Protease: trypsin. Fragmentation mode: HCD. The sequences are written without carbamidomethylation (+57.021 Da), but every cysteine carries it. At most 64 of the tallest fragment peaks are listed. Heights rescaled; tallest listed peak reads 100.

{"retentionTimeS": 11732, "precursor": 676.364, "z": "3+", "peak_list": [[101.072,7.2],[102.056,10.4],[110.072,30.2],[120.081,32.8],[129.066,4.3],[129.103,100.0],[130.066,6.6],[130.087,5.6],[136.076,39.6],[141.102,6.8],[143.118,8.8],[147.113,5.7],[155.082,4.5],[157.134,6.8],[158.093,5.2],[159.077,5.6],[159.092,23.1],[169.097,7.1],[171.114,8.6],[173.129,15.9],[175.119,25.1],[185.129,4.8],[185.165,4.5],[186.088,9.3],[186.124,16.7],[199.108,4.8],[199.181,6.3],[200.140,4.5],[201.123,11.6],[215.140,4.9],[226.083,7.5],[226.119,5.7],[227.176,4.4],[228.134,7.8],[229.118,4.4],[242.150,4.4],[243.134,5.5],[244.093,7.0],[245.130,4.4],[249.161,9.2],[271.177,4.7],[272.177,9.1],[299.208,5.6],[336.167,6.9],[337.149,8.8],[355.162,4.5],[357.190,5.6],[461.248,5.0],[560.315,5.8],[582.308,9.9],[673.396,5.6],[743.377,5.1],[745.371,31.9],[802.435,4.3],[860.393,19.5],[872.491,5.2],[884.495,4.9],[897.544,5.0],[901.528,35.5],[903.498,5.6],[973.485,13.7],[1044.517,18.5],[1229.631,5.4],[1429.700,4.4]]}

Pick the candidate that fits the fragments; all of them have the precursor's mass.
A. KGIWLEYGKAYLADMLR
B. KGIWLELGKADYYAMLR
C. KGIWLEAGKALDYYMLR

The answer is C. Matched b and y ions: 4 for A, 4 for B and 9 for C.

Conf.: 0.99
Identified fragments: {"102.056": "immonium E", "136.076": "immonium Y", "141.102": "b(3)-H2O++", "158.093": "y(1)-NH3", "159.092": "immonium W", "169.097": "b(2)-NH3", "175.119": "y(1)", "186.124": "b(2)", "271.177": "y(2)-NH3", "299.208": "b(3)", "357.190": "int. GIW", "582.308": "y(4)", "745.371": "y(5)", "860.393": "y(6)", "973.485": "y(7)", "1044.517": "y(8)", "1229.631": "y(10)"}